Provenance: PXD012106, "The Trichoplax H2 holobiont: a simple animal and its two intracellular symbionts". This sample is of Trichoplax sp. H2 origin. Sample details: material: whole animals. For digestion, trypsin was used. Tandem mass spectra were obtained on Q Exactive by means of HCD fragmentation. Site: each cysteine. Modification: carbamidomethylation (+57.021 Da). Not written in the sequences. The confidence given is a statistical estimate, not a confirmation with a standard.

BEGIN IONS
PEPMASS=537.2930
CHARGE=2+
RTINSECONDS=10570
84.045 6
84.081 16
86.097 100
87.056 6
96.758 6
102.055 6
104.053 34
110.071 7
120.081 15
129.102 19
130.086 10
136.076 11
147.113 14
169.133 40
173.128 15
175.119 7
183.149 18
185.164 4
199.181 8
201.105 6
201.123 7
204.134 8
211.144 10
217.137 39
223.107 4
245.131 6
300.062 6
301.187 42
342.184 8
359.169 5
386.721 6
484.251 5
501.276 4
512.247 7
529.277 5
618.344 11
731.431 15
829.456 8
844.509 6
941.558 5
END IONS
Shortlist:
  IMGPNFIPGK, near certain
PTMs: none; Cleavages seen: 5 of 9; Measured neutral mass: 1072.571 Da
Fragment ions:
- 84.081: imm. K-NH3
- 86.097: imm. L/I
- 87.056: imm. N
- 104.053: imm. M
- 120.081: imm. F
- 129.102: y(1)-H2O
- 130.086: y(1)-NH3
- 147.113: y(1)
- 183.149: int(IP-CO)
- 204.134: y(2)
- 211.144: int(IP)
- 217.137: a(2)
- 245.131: b(2)
- 301.187: y(3)
- 359.169: int(PNF)
- 386.721: y(7)^2
- 829.456: y(8)